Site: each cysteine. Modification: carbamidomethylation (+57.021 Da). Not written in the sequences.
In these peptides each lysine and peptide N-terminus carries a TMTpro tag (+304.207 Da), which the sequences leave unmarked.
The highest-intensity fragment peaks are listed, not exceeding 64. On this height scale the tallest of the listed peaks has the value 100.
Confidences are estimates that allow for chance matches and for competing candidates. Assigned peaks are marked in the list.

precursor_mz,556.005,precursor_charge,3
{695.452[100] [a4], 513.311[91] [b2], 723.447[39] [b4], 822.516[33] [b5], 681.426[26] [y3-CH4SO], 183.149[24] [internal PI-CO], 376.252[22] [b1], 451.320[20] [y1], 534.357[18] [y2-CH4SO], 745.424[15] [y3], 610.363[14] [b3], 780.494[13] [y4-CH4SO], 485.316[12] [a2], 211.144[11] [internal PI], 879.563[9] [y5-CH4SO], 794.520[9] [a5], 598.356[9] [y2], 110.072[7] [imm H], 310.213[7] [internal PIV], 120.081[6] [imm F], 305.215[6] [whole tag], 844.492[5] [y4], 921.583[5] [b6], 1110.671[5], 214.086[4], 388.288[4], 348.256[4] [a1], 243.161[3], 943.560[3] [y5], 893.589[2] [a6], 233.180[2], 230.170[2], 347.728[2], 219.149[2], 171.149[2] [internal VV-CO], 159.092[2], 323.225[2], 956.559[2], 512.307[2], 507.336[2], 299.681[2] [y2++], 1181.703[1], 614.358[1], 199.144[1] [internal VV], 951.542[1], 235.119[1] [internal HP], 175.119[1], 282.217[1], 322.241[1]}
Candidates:
  AHPIVVFM[Oxidation]K (0.99)
Modifications: oxidation on M8 | Explained intensity: 93% | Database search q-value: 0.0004

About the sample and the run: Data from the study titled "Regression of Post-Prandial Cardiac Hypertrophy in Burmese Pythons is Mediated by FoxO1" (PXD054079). Sample organism: Python bivittatus. Sample details: material: heart ventricle tissue; mixed: pooled feeding timepoints (TMT multiplex). Digest: trypsin. The instrument was Q Exactive HF-X. Multiply charged fragments may be listed at their singly charged m/z, since the data were charge-deconvoluted.